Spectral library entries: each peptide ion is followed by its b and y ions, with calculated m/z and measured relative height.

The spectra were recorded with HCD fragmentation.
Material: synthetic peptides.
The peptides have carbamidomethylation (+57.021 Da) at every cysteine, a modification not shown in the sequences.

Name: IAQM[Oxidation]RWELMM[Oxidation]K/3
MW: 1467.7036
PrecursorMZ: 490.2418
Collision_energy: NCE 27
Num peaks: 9
147.113 16 y1
185.128 18 b2
294.148 4 y2
313.187 2 b3
466.226 2 b7^2
538.273 3 y4
578.769 18 y8^2
642.799 59 y9^2
678.317 100 y10^2

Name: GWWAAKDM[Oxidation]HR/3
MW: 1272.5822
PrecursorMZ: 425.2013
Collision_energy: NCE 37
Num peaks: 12
175.119 100 y1
244.108 36 b2
312.178 19 y2
351.671 18 y5^2
387.190 28 y6^2
422.708 20 y7^2
459.213 17 y3
515.748 4 y8^2
574.240 38 y4
702.335 17 y5
773.372 16 y6
844.409 9 y7

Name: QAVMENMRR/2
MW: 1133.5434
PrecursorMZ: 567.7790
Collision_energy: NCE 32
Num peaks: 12
175.119 100 y1
200.103 39 b2
288.655 11 y4^2
299.171 25 b3
468.231 14 y7^2
480.723 8 b8^2
503.750 22 y8^2
576.303 14 y4
705.346 8 y5
836.387 17 y6
935.455 18 y7
960.439 22 b8

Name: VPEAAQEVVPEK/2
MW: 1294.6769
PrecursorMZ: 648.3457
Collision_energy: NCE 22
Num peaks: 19
147.113 2 y1
197.128 7 b2
326.171 8 b3
373.208 61 y3
397.208 7 b4
468.245 5 b5
472.277 12 y4
571.345 2 y5
596.304 2 b6
598.812 100 y11^2
700.388 5 y6
725.346 6 b7
824.415 16 b8
828.446 9 y7
899.483 13 y8
923.483 41 b9
970.520 10 y9
1099.563 15 y10
1149.579 4 b11

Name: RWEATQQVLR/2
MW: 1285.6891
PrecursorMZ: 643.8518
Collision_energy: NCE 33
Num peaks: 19
175.119 100 y1
288.203 10 y2
322.661 1 b5^2
343.188 6 b2
386.690 8 b6^2
387.271 5 y3
450.720 19 b7^2
472.230 27 b3
500.254 11 b8^2
515.330 5 y4
543.267 11 b4
744.436 10 y6
772.374 21 b6
815.473 42 y7
900.432 37 b7
944.516 27 y8
999.501 27 b8
1112.585 38 b9
1130.595 60 y9

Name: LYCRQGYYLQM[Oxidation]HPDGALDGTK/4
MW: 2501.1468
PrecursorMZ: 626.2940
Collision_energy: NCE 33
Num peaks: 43
147.113 39 y1
248.160 14 y2
277.155 26 b2
297.147 2 b4^2
305.182 86 y3
361.176 1 b5^2
389.687 5 b6^2
420.209 20 y4
437.219 26 y9^2
466.894 2 y13^3
471.219 8 b7^2
505.749 20 y10^2
521.249 6 y14^3
533.293 8 y5
552.750 5 b8^2
576.266 2 b13^3
579.266 15 y11^2
593.286 5 b4
604.330 3 y6
637.297 11 y17^3
643.296 10 y12^2
661.352 26 y7
673.322 1 b10^2
689.330 10 y18^3
699.838 32 y13^2
721.345 69 b5
742.674 76 y19^3
776.378 64 y8
778.366 24 b6
781.369 22 y14^2
786.021 1 b20^3
797.028 53 y20^3
815.369 2 b12^2
862.901 3 y15^2
873.431 100 y9
891.412 3 y16^2
921.409 1 b14^2
941.430 27 b7
985.438 3 b16^2
1010.490 14 y10
1104.493 12 b8
1157.526 4 y11
1217.577 5 b9

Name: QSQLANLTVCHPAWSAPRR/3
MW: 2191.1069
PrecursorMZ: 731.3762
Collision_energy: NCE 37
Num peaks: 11
175.119 100 y1
539.289 14 y9^2
619.304 18 y10^2
668.838 17 y11^2
719.362 30 y12^2
832.926 21 y14^2
868.444 33 y15^2
924.986 22 y16^2
940.511 23 y8
1032.531 19 y18^2
1077.570 17 y9

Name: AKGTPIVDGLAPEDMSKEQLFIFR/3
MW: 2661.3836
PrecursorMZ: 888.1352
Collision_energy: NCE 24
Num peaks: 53
175.119 4 y1
200.139 22 b2
257.161 2 b3
322.187 5 y2
358.208 44 b4
435.271 5 y3
455.261 1 b5
476.777 1 b10^2
540.814 3 y8^2
568.345 4 b6
582.340 7 y4
584.330 6 y9^2
649.850 9 y10^2
667.414 6 b7
682.856 2 b14^2
695.424 5 y5
707.363 8 y11^2
748.377 1 b15^2
771.885 1 y12^2
782.441 9 b8
791.893 1 b16^2
820.411 30 y13^2
823.482 7 y6
839.462 2 b9
855.930 14 y14^2
855.940 14 b17^2
912.472 2 y15^2
920.461 4 b18^2
940.982 24 y16^2
952.525 19 y7
952.546 19 b10
984.491 2 b19^2
998.496 16 y17^2
1023.583 15 b11
1041.033 2 b20^2
1048.030 13 y18^2
1080.620 3 y8
1104.572 4 y19^2
1114.567 2 b21^2
1153.099 100 y20^2
1167.652 5 y9
1171.109 1 b22^2
1203.622 6 y21^2
1232.133 35 y22^2
1244.643 2 b23^2
1249.679 2 b13
1298.693 2 y10
1364.706 3 b14
1413.719 2 y11
1495.746 1 b15
1582.778 2 b16
1639.815 11 y13
1710.852 2 y14

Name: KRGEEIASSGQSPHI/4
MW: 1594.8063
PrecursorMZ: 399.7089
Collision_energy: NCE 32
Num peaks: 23
132.102 7 y1
183.610 3 y3^2
227.126 7 y4^2
262.149 1 b7^3
269.161 100 y2
285.203 1 b2
291.156 1 y5^2
291.159 1 b8^3
300.659 10 b5^2
357.201 48 b6^2
366.214 59 y3
392.719 24 b7^2
436.235 15 b8^2
453.246 29 y4
479.751 5 b9^2
498.759 3 y10^2
581.304 5 y5
600.310 20 b5
638.326 7 y6
713.394 11 b6
725.358 1 y7
784.431 12 b7
871.463 3 b8

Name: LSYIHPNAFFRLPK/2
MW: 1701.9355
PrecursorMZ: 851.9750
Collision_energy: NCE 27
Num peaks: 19
147.113 4 y1
244.166 7 y2
364.187 13 b3
477.271 3 b4
513.351 2 y4
545.314 5 y9^2
613.843 26 y10^2
614.330 49 b5
660.419 3 y5
670.385 6 y11^2
673.854 4 b11^2
730.396 9 b12^2
751.917 8 y12^2
795.433 11 y13^2
807.488 3 y6
992.568 5 y8
1089.620 100 y9
1226.679 24 y10
1346.700 3 b11

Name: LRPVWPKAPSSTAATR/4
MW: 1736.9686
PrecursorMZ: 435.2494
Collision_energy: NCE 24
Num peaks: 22
175.119 16 y1
209.624 10 y4^2
260.148 11 y5^2
270.192 16 b2
276.167 23 y2
326.700 17 b5^2
347.204 100 y3
375.227 3 b6^2
407.236 6 b11^3
418.241 92 y4
466.314 28 b4
474.793 20 b8^2
519.289 17 y5
542.302 4 y15^3
543.799 8 y11^2
566.835 27 b10^2
606.321 4 y6
610.351 23 b11^2
652.393 62 b5
660.875 13 b12^2
749.446 3 b6
948.578 4 b8

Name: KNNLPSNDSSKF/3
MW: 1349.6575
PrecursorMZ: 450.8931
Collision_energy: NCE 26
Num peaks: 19
166.086 25 y1
243.145 3 b2
284.166 9 b5^2
292.140 3 y5^2
294.181 6 y2
327.682 5 b6^2
349.161 9 y6^2
357.188 29 b3
381.213 15 y3
441.204 48 y8^2
442.217 9 b8^2
468.245 30 y4
470.272 100 b4
497.746 4 y9^2
583.272 36 y5
654.357 16 b6
697.315 23 y6
784.347 19 y7
881.400 9 y8

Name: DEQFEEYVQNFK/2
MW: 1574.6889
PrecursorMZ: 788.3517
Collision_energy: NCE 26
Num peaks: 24
147.113 13 y1
245.077 65 b2
294.181 20 y2
373.135 100 b3
408.224 46 y3
464.232 1 y7^2
520.204 32 b4
528.753 1 y8^2
536.283 60 y4
602.288 1 y9^2
635.351 53 y5
649.246 12 b5
666.317 8 y10^2
778.289 12 b6
798.414 66 y6
927.457 71 y7
941.352 10 b7
1040.421 6 b8
1056.500 88 y8
1168.479 2 b9
1203.568 78 y9
1282.522 1 b10
1331.627 8 y10
1429.591 2 b11